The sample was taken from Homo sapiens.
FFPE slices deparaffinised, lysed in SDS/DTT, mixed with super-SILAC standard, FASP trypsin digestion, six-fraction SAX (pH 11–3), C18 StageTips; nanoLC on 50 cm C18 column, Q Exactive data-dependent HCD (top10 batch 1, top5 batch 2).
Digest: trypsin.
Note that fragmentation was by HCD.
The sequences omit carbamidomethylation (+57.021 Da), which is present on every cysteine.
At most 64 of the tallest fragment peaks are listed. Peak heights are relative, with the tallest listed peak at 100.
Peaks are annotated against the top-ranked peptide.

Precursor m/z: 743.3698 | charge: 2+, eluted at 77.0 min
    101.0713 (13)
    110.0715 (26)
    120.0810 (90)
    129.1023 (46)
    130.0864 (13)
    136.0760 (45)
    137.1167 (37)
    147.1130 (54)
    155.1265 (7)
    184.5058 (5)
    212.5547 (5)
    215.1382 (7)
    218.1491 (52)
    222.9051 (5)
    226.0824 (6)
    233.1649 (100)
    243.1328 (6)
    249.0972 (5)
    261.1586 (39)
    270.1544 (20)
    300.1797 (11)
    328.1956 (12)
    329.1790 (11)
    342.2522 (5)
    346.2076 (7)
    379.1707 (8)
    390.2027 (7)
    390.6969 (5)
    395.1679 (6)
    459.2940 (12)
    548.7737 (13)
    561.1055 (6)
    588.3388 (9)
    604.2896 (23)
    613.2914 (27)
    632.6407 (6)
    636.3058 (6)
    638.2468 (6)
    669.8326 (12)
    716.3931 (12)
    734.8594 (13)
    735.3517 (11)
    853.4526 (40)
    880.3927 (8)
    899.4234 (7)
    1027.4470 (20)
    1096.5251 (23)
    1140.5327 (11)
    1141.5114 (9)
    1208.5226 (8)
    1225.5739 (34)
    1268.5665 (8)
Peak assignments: y1 = 147.1130; y2 = 218.1491; y3 = 346.2076; y4 = 459.2940; y5 = 588.3388; y6 = 716.3931; y7 = 853.4526; y9 = 1096.5251; y9++ = 548.7737; y10 = 1225.5739; y10++ = 613.2914; y11++ = 669.8326; b2 = 261.1586; b3 = 390.2027; b8 = 1027.4470; b9 = 1140.5327; y1-H2O = 129.1023; y1-NH3 = 130.0864; y3-H2O = 328.1956; y3-NH3 = 329.1790; y10-H2O++ = 604.2896; b7-H2O = 880.3927; a2 = 233.1649; parent-NH3++ = 734.8594; int(LE-CO) = 215.1382; int(LE) = 243.1328; int(EHQ) = 395.1679; imm(Q) = 101.0713; imm(H) = 110.0715; imm(F) = 120.0810
Top candidate: FLENEHQQ[Deamidated]LQAK
Confidence in the match: very likely, 85%
Competing matches: FLENEHQ[Deamidated]QLQAK - long shot, 10%
These differ only in where the modification sits.
Modified residues: deamidation on Q8 | Calculated mass: 1484.7260 Da | Cleavages seen: 10 of 11 | Neutral mass: 1484.725 Da | Stretches of unproven order: N4-E5